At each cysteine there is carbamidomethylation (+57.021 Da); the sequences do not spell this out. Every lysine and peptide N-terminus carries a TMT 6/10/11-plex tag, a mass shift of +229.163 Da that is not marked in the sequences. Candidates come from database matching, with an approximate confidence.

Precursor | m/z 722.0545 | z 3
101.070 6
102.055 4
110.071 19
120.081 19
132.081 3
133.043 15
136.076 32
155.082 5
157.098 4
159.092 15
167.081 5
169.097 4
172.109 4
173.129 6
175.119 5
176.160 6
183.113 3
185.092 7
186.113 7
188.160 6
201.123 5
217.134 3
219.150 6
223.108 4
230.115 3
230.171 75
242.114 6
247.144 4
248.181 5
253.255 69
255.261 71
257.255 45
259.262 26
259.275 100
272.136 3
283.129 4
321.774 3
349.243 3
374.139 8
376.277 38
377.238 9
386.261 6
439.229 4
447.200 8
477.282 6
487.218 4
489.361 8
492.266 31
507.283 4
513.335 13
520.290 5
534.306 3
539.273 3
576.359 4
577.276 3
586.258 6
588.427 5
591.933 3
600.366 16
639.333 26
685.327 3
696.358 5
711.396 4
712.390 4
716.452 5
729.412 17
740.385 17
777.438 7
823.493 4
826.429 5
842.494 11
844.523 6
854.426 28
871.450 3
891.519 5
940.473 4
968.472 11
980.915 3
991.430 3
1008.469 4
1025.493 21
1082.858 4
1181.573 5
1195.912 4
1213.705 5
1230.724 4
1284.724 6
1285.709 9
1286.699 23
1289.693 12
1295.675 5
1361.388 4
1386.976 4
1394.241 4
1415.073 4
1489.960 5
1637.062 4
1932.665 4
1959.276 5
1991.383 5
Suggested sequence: FDFTNNGPSILESHK, 99%
Formula: C92[13C]8H152N22[15N]2O29 | Matched intensity: 35% | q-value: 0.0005 | From protein: Integrin alpha 9 (MGAL_10B013679, A0A8B6HJY6)
Assigned peaks: y1 = 376.28; y2 = 513.34; y3 = 600.37; y4 = 729.41; y5 = 842.49; b1 = 377.24; b2 = 492.27; b3 = 639.33; b4 = 740.39; b5 = 854.43; b6 = 968.47; b7 = 1025.49; y4-H2O = 711.40; y4-NH3 = 712.39; b7-NH3 = 1008.47; a1 = 349.24; a5 = 826.43; a6 = 940.47; internal GPS = 242.11; immonium E = 102.06; immonium H = 110.07; immonium F = 120.08; intact tag = 230.17

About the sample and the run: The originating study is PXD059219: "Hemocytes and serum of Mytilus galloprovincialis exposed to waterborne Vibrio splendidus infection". The analysed material came from Mytilus galloprovincialis. Sample details: run type: fraction series; material: hemocytes; tmt mix: 5 control and 5 Vibrio splendidus infected pools; fraction: high pH fraction 6. Digestion of the proteins employed trypsin. Mass spectrometer: LTQ Orbitrap Elite.